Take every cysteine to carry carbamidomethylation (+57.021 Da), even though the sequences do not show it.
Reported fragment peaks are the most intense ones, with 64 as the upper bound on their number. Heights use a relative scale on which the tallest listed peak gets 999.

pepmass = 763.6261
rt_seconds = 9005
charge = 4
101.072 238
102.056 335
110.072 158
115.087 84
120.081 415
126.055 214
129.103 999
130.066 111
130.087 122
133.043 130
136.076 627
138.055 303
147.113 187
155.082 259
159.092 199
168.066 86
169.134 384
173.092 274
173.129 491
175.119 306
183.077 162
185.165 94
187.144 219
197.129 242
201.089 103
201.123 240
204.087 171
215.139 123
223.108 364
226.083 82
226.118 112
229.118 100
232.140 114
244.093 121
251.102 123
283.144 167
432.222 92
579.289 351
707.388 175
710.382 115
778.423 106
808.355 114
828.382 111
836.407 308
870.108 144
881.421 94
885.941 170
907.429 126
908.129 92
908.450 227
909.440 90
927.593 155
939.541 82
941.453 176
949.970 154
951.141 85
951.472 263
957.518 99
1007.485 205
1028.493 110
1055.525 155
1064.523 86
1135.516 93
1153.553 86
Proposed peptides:
  EAENPREVLDQVCYRVEWAKFQER | 99%
Error: +2.8 ppm
Intensity explained: 50%
Cleavages seen: 12 of 23
Protein's organism: Homo sapiens
Order not shown by the fragments: E1-A2, P5-L9, C13-W18, Q22-E23
Assignments:
101.072	imm(Q)
102.056	a1
120.081	imm(F)
133.043	imm(C(cam))
136.076	imm(Y)
159.092	imm(W)
173.092	a2
175.119	y1
183.077	b2-H2O
201.089	b2
201.123	internal EV-CO
226.083	internal EN-H2O
229.118	internal EV
244.093	internal EN
432.222	y3
579.289	y4
707.388	y5
710.382	internal PREVLD
778.423	y6
808.355	b7-H2O
836.407	y12^2
870.108	y20^3
885.941	y13^2
907.429	b8-H2O
908.129	y21^3
941.453	y14-NH3^2
949.970	y14^2
951.141	y22^3
951.472	y22^3+i
1007.485	y15^2
1055.525	y16-NH3^2
1153.553	b10

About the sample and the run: Organism: Homo sapiens. The sample: material: peripheral blood mononuclear cells; treatment: inflammatory stimulation; extract: nuclear proteins; method: Q Exactive LC-MS/MS. Protease for the digest: trypsin. Fragmented using HCD.